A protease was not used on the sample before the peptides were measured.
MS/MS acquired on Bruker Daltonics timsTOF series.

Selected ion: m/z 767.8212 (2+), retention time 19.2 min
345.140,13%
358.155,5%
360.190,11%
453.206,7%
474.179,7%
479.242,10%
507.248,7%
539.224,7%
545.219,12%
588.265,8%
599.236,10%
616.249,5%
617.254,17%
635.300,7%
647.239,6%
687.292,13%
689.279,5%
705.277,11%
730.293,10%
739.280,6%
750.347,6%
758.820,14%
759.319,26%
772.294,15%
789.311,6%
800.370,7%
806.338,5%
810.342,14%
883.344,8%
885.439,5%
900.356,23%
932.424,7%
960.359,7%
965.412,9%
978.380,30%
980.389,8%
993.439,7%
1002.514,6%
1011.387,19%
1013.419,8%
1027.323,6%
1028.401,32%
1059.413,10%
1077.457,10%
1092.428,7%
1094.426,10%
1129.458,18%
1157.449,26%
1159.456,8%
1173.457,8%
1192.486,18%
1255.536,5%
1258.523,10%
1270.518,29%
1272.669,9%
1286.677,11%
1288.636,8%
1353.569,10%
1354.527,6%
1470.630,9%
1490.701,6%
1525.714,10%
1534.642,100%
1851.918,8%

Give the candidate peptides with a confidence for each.
YTLEQQDGM(+15.99)DRY
Confidence: confident, 99%

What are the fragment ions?
| m/z | ion |
|---|---|
| 453.206 | y3 |
| 772.294 | y6 |
| 900.356 | y7 |
| 1028.401 | y8 |
| 1157.449 | y9 |
| 1270.518 | y10 |
| 507.248 | b4 |
| 635.300 | b5 |
| 1353.569 | b11 |
| 883.344 | y7-NH3 |
| 1011.387 | y8-NH3 |
| 1354.527 | y11-NH3 |
| 360.190 | b3-H2O |
| 479.242 | a4 |
| 758.820 | precursor-H2O++ |
| 759.319 | precursor-NH3++ |
| 1534.642 | precursor |

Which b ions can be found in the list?
b4, b5 and b11.

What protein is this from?
Integrin beta-2 (ITGB2, P05107), residues 674 to 685.